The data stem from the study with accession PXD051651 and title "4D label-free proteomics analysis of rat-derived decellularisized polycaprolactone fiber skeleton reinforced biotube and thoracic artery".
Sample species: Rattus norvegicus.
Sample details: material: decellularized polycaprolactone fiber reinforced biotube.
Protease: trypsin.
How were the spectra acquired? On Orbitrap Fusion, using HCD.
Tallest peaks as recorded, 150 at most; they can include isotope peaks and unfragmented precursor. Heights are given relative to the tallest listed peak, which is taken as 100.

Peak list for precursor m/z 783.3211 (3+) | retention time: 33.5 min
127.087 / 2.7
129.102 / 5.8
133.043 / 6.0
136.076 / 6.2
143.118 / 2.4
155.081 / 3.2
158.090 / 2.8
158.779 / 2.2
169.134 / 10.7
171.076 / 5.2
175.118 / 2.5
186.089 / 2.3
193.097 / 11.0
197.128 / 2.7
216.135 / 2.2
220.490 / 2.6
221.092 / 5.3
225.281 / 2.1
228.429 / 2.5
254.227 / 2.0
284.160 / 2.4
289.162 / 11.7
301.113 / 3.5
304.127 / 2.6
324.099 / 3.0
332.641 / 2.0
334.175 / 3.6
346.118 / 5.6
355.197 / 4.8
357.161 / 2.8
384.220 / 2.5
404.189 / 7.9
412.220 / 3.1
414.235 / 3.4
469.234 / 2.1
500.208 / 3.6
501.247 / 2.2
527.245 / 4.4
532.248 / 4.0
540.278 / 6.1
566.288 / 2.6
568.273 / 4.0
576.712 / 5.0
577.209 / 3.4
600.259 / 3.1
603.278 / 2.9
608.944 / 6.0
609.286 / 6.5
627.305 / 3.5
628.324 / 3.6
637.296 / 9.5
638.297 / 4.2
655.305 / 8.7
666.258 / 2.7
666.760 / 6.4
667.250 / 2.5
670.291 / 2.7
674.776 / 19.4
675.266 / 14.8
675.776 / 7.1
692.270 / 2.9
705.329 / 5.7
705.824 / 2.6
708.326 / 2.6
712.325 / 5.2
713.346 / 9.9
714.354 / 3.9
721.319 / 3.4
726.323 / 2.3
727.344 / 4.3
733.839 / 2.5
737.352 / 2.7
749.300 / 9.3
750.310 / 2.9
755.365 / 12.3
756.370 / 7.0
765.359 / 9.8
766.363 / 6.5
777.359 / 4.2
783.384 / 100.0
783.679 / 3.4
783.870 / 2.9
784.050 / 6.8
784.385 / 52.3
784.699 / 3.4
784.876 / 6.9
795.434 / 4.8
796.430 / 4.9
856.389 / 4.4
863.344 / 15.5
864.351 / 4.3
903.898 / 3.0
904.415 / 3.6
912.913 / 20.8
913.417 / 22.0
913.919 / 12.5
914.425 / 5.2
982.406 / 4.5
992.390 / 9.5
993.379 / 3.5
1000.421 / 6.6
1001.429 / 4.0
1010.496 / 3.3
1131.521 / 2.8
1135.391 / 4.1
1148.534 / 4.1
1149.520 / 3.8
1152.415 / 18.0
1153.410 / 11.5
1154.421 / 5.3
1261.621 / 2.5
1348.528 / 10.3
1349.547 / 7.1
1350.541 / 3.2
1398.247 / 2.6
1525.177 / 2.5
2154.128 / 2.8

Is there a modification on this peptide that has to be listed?
Yes. Modification entry: carbamidomethylation on C7, carbamidomethylation on C12, carbamidomethylation on C16 and deamidation on N18.

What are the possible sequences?
GYIGTYC[Carbamidomethyl]GQPVC[Carbamidomethyl]ENGC[Carbamidomethyl]QN[Deamidated]GGR (confidence 0.99)

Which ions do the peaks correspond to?
175.118 [y1]; 289.162 [y3]; 404.189 [y4]; 532.248 [y5]; 749.300 [y7]; 863.344 [y8]; 992.390 [y9]; 1152.415 [y10]; 576.712 [y10++]; 1348.528 [y12]; 674.776 [y12++]; 221.092 [b2]; 334.175 [b3]; 655.305 [b6]; 1000.421 [b9]; 158.090 [y1-NH3]; 1135.391 [y10-NH3]; 666.258 [y12-NH3++]; 637.296 [b6-H2O]; 982.406 [b9-H2O]; 193.097 [a2]; 301.113 [internal ENG]; 346.118 [internal C[Carbamidomethyl]GQ]; 357.161 [internal PVC[Carbamidomethyl]]; 133.043 [immonium C(cam)]; 136.076 [immonium Y]; 577.209 [y10++ M+1]; 638.297 [b6-H2O M+1]; 750.310 [y7 M+1]; 864.351 [y8 M+1]; 1001.429 [b9 M+1]; 1153.410 [y10 M+1]; 1154.421 [y10 M+2]

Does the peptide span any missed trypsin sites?
No missed cleavages.

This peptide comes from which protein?
Fibrillin-2 (Fbn2, F1M5Q4), residues 169 to 189.